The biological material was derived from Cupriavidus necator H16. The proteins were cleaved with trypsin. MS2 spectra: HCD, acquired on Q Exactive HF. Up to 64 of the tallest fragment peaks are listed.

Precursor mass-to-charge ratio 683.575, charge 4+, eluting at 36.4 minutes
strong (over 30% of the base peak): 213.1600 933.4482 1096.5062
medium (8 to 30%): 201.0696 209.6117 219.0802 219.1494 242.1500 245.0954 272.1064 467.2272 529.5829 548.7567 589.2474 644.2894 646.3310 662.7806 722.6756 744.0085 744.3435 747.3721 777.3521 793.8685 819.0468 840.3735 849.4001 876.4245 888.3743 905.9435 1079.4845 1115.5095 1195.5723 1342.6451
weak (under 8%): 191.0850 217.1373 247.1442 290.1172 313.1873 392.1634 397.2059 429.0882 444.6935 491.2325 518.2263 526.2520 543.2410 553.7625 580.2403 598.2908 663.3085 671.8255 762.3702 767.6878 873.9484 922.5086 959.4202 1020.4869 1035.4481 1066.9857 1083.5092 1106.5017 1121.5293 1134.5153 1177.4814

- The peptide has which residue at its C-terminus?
  K (lysine).

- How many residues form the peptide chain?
  A total of 24 residues.

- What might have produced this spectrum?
  VIMSAPSKDDTPM[+15.9949]FVYGVNHESYK
Match confidence: high

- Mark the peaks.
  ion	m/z
y3	397.2059
y4	526.2520
y5	663.3085
y6	777.3521
y7	876.4245
y8	933.4482
y8++	467.2272
y9	1096.5062
y9++	548.7567
y10	1195.5723
y10++	598.2908
y11	1342.6451
y11++	671.8255
y13++	793.8685
y13+++	529.5829
y16++	959.4202
y18++	1066.9857
y19++	1115.5095
y19+++	744.0085
y20+++	767.6878
y22+++	840.3735
b2	213.1600
y9-NH3	1079.4845
y19-CH4SO++	1083.5092
y19-H2O++	1106.5017
int. MS-CO	191.0850
int. MS-H2O	201.0696
int. MS	219.0802
int. FV-CO	219.1494
int. PM[+15.9949]	245.0954
int. FV	247.1442
int. MSA-H2O	272.1064
int. MSA	290.1172
int. PSK	313.1873
int. PM[+15.9949]F	392.1634
int. PM[+15.9949]FV	491.2325
int. PSKDD	543.2410
int. PSKDDT	644.2894
y19+++ 13C	744.3435

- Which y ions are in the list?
  y3, y4, y5, y6, y7, y8, y9, y10, y11, y13, y16, y18, y19, y20 and y22.

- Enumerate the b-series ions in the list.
  b2.

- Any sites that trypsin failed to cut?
  The count is 1, after K8.